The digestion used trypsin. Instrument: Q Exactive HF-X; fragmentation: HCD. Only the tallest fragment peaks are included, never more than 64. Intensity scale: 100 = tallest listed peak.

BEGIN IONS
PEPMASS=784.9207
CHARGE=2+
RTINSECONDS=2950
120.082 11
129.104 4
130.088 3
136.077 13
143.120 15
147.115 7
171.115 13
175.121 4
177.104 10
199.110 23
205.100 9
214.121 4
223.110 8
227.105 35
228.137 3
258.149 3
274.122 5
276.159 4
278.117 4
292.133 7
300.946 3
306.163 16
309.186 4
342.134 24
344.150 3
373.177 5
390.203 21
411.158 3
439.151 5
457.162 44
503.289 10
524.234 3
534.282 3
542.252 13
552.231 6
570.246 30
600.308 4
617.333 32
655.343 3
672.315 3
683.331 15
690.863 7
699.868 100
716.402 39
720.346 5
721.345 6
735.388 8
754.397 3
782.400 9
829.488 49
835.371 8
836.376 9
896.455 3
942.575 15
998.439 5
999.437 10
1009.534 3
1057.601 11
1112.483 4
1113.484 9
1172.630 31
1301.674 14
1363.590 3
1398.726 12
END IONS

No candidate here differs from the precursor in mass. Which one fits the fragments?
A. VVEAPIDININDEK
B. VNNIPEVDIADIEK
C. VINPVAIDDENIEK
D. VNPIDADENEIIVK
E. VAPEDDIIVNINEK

E, which is VAPEDDIIVNINEK. In terms of matched b and y ions, the counts are 3 for A, 4 for B, 4 for C, 3 for D and 15 for E.

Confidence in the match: near certain
Peak identities: 129.104 y1-H2O, 130.088 y1-NH3, 143.120 a2, 147.115 y1, 171.115 b2, 199.110 internal PE-CO, 214.121 internal VN, 227.105 internal PE, 228.137 internal NI, 258.149 y2-H2O, 276.159 y2, 342.134 internal PED, 344.150 internal DDI, 373.177 y3-NH3, 390.203 y3, 457.162 internal PEDD, 503.289 y4, 570.246 internal PEDDI, 600.308 y5-NH3, 617.333 y5, 683.331 internal PEDDII, 690.863 y12-H2O²⁺, 699.868 y12²⁺, 716.402 y6, 735.388 y13²⁺, 829.488 y7, 942.575 y8, 1057.601 y9, 1172.630 y10, 1301.674 y11, 1398.726 y12
Probably co-isolated: GFSYNYDADLDMR (2+, m/z 783.84): 175.121 y1, 205.100 b2, 292.133 b3, 306.163 y2, 720.346 y6, 835.371 y7, 998.439 y8, 1112.483 y9